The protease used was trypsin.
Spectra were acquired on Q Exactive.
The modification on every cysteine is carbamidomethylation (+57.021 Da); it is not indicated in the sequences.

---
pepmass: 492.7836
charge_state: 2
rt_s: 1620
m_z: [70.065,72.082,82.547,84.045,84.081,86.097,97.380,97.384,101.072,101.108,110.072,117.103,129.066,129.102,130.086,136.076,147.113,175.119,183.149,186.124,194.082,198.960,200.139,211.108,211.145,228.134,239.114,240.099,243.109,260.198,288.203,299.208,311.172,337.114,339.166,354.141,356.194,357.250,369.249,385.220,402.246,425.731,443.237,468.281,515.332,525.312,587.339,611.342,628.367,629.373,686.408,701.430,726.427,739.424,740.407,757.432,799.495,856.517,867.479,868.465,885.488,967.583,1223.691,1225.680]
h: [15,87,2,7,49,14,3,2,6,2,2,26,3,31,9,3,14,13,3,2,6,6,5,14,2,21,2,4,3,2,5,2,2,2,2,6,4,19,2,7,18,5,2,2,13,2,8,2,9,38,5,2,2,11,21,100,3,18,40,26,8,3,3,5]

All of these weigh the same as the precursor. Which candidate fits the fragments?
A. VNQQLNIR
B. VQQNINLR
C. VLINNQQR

Result: B, VQQNINLR. b and y ions that find a matching peak: 5 for A, 9 for B and 2 for C.

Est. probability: 0.99
Fragment matches: [(175.119, "y1"), (288.203, "y2"), (402.246, "y3"), (515.332, "y4"), (629.373, "y5"), (757.432, "y6"), (885.488, "y7"), (228.134, "b2"), (356.194, "b3"), (385.220, "y3-17"), (740.407, "y6-17"), (868.465, "y7-17"), (211.108, "b2-17"), (339.166, "b3-17"), (200.139, "a2"), (243.109, "int(QN)"), (72.082, "imm V"), (84.045, "imm Q-17"), (86.097, "imm L/I"), (101.072, "imm Q")]
Probably mixed in: KGLVTEPLK [z=2] - y1 147.113, b2 186.124, y2 260.198, b3 299.208, y3 357.250, y5 587.339, b6 628.367, y6 686.408, y7 799.495, y8 856.517